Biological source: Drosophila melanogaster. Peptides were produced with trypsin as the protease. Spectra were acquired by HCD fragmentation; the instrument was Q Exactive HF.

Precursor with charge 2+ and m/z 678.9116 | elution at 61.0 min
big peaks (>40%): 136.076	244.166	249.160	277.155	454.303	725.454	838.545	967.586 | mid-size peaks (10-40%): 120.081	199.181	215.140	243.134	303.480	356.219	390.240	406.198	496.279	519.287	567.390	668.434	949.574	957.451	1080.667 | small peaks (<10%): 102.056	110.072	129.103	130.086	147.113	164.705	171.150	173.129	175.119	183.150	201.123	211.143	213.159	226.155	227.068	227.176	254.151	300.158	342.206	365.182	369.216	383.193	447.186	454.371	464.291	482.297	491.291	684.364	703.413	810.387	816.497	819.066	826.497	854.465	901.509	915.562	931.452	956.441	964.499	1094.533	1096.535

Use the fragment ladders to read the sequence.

Precursor (2+) at m/z 678.9116: neutral mass 1355.809 Da.

The y ladder begins at 19.018 (water plus a proton) and is read from the C-terminus:
y1 147.113: +128.095 = K
y2 244.166: +97.053 = P
y4 454.303: +210.137 = a gap that may be L/I + P (this step gives no order)
y5 567.390: +113.087 = L/I
y6 668.434: +101.044 = T
y7 725.454: +57.020 = G
y8 838.545: +113.091 = L/I
y9 967.586: +129.041 = E
y10 1080.667: +113.081 = L/I
The gap from the last y ion to the whole peptide (MH+) is 276.15, which corresponds to a gap that may be L/I + Y (this step gives no order)

b fragments, read from the N-terminus, starting with one proton (1.007):
b2 277.155: +276.148 = a gap that may be L/I + Y (this step gives no order)
b3 390.240: +113.085 = L/I
b4 519.287: +129.047 = E

Sequence with mass gaps: <gap 276.148>LELGTL<gap 210.137>PK. Leu and Ile weigh the same, so both are written L.

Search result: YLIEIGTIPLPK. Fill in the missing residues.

Gap 276.148 -> YL (276.147)
Gap 210.137 -> PL (210.137)
Calculated mass 1355.806 Da; observed 1355.809 Da.

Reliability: 99%
Fragment ions: 102.056 = imm. E, 129.103 = y1-H2O, 130.086 = y1-NH3, 136.076 = imm. Y, 147.113 = y1, 183.150 = int(IP-CO), 199.181 = int(LI-CO), 211.143 = int(IP), 215.140 = int(TI), 226.155 = y2-H2O, 227.176 = int(LI), 243.134 = int(IE), 244.166 = y2, 249.160 = a2, 277.155 = b2, 300.158 = int(EIG), 356.219 = int(LIE), 369.216 = int(GTIP), 390.240 = b3, 454.303 = y4, 491.291 = a4, 519.287 = b4, 567.390 = y5, 668.434 = y6, 725.454 = y7, 838.545 = y8, 949.574 = y9-H2O, 967.586 = y9, 1080.667 = y10